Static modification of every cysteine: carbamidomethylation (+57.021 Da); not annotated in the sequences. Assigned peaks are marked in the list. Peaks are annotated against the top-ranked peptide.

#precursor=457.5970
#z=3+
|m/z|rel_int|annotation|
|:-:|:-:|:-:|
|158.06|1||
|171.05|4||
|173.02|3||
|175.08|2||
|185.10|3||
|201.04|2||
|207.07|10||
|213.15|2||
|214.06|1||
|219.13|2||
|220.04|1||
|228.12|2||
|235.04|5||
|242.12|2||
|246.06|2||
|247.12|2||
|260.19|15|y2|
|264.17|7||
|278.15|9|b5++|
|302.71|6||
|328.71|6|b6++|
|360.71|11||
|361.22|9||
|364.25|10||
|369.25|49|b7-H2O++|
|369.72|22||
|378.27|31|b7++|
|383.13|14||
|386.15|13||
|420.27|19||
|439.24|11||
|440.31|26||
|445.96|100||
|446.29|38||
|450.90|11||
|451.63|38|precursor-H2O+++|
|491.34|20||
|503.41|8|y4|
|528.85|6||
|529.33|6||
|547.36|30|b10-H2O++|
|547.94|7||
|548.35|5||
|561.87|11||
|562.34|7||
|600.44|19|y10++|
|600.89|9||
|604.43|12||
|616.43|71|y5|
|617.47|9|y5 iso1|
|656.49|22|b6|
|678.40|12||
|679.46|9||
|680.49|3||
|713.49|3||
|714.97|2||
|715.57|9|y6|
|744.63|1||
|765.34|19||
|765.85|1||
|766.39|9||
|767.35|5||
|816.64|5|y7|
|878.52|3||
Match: GNRVQTVINELK
Confidence in the match: 99%
Modified residues: none
Error: +1.0 ppm
Matched intensity: 40%
Bonds covered: 6 of 11
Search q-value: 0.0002
Source protein: Transcription termination/antitermination protein NusA (nusA, A0A1E7YJS0)
Protein positions: 258-269
Organism: Acidithiobacillus caldus
Order not fixed by the main ion series: G1-N2, R3-Q5, N9-E10, L11-K12

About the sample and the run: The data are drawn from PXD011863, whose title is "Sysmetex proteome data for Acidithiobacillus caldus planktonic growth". Organism(s): Acidithiobacillus caldus. Protease for the digest: trypsin. Spectrometer: LTQ Orbitrap Elite. MS2 resolution: low (0.5 m/z tolerance).